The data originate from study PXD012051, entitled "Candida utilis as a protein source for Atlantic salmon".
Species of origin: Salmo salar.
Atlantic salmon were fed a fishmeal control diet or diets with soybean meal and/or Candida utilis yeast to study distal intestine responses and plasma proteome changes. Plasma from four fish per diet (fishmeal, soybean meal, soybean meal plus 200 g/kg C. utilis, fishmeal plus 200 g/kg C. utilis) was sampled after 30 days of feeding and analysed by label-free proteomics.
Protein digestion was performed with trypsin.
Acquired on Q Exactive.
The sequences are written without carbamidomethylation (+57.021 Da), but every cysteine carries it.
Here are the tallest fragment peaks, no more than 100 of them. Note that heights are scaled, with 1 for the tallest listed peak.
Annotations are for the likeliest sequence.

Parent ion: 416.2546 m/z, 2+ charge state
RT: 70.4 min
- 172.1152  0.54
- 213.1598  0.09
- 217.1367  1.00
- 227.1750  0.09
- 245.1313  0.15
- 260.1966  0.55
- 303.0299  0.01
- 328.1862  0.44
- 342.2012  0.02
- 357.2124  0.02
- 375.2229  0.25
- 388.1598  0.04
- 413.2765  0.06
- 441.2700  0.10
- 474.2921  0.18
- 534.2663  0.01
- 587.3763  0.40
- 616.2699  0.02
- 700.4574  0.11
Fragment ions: internal-IV = 213.1598 | a2 = 217.1367 | internal-II = 227.1750 | b2 = 245.1313 | y2 = 260.1966 | internal-IVD = 328.1862 | y3-H2O = 357.2124 | y3 = 375.2229 | internal-IIVD = 441.2700 | y4 = 474.2921 | y5 = 587.3763 | y6 = 700.4574
Candidate peptides:
* MIIVDLK - uncertain, 50%
* MILVDLK - uncertain, 50%
Precursor neutral mass: 830.495 Da